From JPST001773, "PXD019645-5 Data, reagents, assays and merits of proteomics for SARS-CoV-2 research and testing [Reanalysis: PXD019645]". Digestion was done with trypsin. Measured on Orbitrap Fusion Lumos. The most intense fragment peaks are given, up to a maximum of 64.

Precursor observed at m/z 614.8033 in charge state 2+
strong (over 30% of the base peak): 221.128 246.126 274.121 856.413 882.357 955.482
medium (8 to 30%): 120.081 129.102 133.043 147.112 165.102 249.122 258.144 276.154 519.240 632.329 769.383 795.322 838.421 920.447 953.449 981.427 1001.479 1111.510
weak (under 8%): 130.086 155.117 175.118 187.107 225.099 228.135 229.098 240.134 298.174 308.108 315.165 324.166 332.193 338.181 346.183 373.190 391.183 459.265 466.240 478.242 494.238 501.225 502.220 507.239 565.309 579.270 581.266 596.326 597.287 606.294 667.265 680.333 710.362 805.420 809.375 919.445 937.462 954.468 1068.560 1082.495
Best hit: C(+57.02)LEEPARPEK
Confidence: highly likely, 90%
Runners-up: -
Modifications: carbamidomethylation on C1; Monoisotopic mass: 1227.5918 Da; Bond coverage: 4 of 9; Neutral mass: 1227.592 Da
Matched peaks:
129.102	y1-H2O
130.086	y1-NH3
133.043	a1
147.112	y1
246.126	a2
258.144	y2-H2O
274.121	b2
276.154	y2
478.242	y8(2+)
606.294	precursor-NH3(2+)
937.462	y8-H2O
953.449	b8
955.482	y8
1068.560	y9
1082.495	b9